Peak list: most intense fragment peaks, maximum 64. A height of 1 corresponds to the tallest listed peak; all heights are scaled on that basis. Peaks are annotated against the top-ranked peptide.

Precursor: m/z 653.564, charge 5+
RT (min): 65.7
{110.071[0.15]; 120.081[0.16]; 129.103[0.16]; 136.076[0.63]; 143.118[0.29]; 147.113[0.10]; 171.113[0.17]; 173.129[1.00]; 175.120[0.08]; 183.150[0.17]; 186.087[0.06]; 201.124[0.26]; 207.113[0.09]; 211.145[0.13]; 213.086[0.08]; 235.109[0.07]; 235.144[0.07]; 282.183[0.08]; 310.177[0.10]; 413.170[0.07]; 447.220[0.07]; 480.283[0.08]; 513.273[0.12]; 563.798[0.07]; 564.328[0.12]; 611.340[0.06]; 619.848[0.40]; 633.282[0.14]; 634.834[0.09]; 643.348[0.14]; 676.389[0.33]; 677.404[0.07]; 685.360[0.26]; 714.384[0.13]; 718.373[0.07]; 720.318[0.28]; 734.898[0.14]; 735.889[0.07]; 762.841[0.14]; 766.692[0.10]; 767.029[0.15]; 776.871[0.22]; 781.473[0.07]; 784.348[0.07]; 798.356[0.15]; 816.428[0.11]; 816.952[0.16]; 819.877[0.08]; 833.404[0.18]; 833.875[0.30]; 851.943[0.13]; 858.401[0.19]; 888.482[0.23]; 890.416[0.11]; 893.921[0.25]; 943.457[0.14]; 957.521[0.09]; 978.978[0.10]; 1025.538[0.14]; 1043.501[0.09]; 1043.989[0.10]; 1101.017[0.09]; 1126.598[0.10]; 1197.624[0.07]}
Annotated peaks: 175.120 is y_1 | 718.373 is y_6 | 888.482 is y_8 | 1025.538 is y_9 | 513.273 is y_9²⁺ | 1126.598 is y_10 | 563.798 is y_10²⁺ | 1197.624 is y_11 | 634.834 is y_12²⁺ | 685.360 is y_13²⁺ | 734.898 is y_14²⁺ | 816.428 is y_15²⁺ | 851.943 is y_16²⁺ | 619.848 is b_11²⁺ | 676.389 is b_12²⁺ | 611.340 is b_11-NH3²⁺ | 282.183 is int PLA | 110.071 is H immonium | 136.076 is Y immonium
Putative peptide: KRVEILENAGQLPLAYVTAATHGLTEIAER, probability 0.90
Elemental formula: C144H239N41O45
Matched intensity: 32%
Backbone bonds with an ion: 13 of 29
Source protein: Coatomer subunit alpha (CFC21_057421, A0A9R1GL89)
Protein positions: 746-775
Protein's organism: Triticum aestivum
Residues the ladder does not order: K1-Q11, P13-L14, G23-L24, T25-E29

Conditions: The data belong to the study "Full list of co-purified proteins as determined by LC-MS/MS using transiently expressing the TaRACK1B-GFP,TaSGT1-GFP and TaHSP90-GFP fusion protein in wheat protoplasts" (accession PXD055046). Sample organism: Triticum aestivum. Conditions of this sample: material: protoplasts; genotype: transient expression of TaSGT1-GFP; treatment: bait TaSGT1-GFP; time: 16 h after transfection; extract: immunoprecipitation eluate. The digestion used trypsin. Note that fragmentation was by HCD.